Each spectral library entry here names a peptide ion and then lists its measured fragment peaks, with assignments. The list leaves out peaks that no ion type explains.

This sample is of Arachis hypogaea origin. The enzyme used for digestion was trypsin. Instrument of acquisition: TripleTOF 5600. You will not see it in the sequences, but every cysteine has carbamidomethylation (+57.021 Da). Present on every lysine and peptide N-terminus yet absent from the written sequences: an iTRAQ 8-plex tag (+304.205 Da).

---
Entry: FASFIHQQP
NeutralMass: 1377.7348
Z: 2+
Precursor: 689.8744
mz_values: [110.072, 227.104, 305.214, 452.283, 523.315, 729.419, 757.423, 870.499, 1007.556, 1135.619, 1263.660]
intensity_values: [87, 45, 26, 59, 25, 23, 59, 100, 45, 51, 69]
annotation: ["imm(H)", "y2-NH3", "cleaved tag", "b1", "b2", "a4", "b4", "b5", "b6", "b7", "b8"]
ID confidence: secure, 98%

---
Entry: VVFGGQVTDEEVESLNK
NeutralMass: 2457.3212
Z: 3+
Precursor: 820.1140
mz_values: [404.276, 451.317, 503.350, 565.352, 650.414, 892.532, 894.529, 991.607, 1092.628, 1105.616]
intensity_values: [86, 100, 67, 39, 35, 17, 16, 21, 15, 15]
annotation: ["b1", "y1", "b2", "y2", "b3", "b6", "y5", "b7", "b8", "y7-NH3"]
ID confidence: secure, 99%

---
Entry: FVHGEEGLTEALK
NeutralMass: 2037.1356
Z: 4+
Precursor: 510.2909
mz_values: [102.054, 110.070, 451.317, 452.282, 551.344, 564.409, 688.419, 1003.519, 1060.529, 1256.635, 1385.703]
intensity_values: [10, 36, 100, 32, 23, 15, 18, 10, 48, 16, 9]
annotation: ["imm(E)", "imm(H)", "y1", "b1", "b2", "y2", "b3", "b6", "b7", "b9-H2O", "b10-H2O"]
ID confidence: secure, 99%

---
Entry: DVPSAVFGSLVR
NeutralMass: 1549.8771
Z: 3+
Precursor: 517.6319
mz_values: [158.090, 175.117, 205.097, 257.161, 420.240, 474.302, 491.313, 519.304, 531.328, 661.377, 678.401, 685.373, 703.399, 774.445, 777.449]
intensity_values: [6, 23, 8, 9, 100, 13, 12, 57, 58, 7, 57, 17, 8, 16, 6]
annotation: ["y1-NH3", "y1", "int(FG)", "y2-NH3", "b1", "y4", "a2", "b2", "y5", "y6-NH3", "y6", "b4-H2O", "b4", "b5", "y7"]
ID confidence: secure, 99%